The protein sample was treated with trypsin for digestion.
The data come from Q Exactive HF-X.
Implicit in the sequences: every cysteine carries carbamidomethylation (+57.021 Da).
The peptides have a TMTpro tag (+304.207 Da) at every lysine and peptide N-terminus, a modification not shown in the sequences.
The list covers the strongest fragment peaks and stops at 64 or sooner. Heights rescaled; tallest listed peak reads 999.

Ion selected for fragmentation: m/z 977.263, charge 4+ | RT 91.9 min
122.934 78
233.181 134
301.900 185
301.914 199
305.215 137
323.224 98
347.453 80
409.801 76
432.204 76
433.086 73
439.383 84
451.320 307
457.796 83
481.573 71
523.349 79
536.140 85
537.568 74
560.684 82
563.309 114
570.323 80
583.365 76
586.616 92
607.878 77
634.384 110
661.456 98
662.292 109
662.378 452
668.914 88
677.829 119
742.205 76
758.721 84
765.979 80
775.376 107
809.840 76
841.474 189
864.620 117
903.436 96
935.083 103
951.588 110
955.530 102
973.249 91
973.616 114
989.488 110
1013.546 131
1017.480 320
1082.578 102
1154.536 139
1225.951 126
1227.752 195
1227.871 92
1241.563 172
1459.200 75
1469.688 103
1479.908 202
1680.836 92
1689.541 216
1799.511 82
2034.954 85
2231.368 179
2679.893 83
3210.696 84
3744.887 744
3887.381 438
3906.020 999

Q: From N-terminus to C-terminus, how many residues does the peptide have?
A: Number of residues: 29.

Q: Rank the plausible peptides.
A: NSGVPDDIFKLDDLSVLDLSHNQLTECPR, secure

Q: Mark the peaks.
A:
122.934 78 ?
233.181 134 ?
301.900 185 ?
301.914 199 ?
305.215 137 cleaved tag
323.224 98 ?
347.453 80 ?
409.801 76 ?
432.204 76 y3
433.086 73 ?
439.383 84 ?
451.320 307 ?
457.796 83 ?
481.573 71 ?
523.349 79 ?
536.140 85 ?
537.568 74 ?
560.684 82 ?
563.309 114 b3
570.323 80 ?
583.365 76 ?
586.616 92 ?
607.878 77 ?
634.384 110 a4
661.456 98 ?
662.292 109 y5
662.378 452 b4
668.914 88 ?
677.829 119 y11^2
742.205 76 ?
758.721 84 ?
765.979 80 ?
775.376 107 y6
809.840 76 ?
841.474 189 b10^2
864.620 117 ?
903.436 96 y7
935.083 103 ?
951.588 110 ?
955.530 102 b12^2
973.249 91 ?
973.616 114 ?
989.488 110 b7
1013.546 131 ?
1017.480 320 y8
1082.578 102 ?
1154.536 139 y9
1225.951 126 ?
1227.752 195 ?
1227.871 92 ?
1241.563 172 y10
1459.200 75 ?
1469.688 103 y12
1479.908 202 ?
1680.836 92 ?
1689.541 216 ?
1799.511 82 ?
2034.954 85 ?
2231.368 179 ?
2679.893 83 ?
3210.696 84 ?
3744.887 744 ?
3887.381 438 ?
3906.020 999 precursor

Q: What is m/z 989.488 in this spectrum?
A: m/z 989.488: b7, the first 7 residues (NSGVPDD), charge 1+.

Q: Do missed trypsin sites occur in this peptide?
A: 1 altogether: after K10.